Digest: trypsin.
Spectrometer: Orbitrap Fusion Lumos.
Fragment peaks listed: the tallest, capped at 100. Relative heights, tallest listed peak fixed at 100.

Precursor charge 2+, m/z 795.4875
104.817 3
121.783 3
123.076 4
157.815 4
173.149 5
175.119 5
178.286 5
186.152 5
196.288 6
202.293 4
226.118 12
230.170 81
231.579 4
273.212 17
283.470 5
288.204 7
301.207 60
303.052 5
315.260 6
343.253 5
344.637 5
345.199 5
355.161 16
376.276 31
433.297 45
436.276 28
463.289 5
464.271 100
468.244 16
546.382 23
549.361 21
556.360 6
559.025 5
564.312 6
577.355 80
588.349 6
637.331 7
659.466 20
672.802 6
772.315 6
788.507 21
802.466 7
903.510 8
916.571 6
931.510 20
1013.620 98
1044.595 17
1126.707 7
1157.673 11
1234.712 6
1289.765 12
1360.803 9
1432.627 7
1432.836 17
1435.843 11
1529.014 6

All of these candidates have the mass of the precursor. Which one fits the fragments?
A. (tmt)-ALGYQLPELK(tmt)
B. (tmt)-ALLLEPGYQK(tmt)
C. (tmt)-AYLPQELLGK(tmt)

Selected: C, (tmt)-AYLPQELLGK(tmt).

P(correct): 99%
Ion assignments: 226.118 = internal-PQ, 230.170 = whole tag, 273.212 = a1, 301.207 = b1, 355.161 = internal-PQE, 376.276 = y1, 433.297 = y2, 436.276 = a2, 464.271 = b2, 468.244 = internal-LPQE, 546.382 = y3, 549.361 = a3, 577.355 = b3, 659.466 = y4, 788.507 = y5, 802.466 = b5, 903.510 = a6, 916.571 = y6, 931.510 = b6, 1013.620 = y7, 1044.595 = b7, 1126.707 = y8, 1157.673 = b8, 1289.765 = y9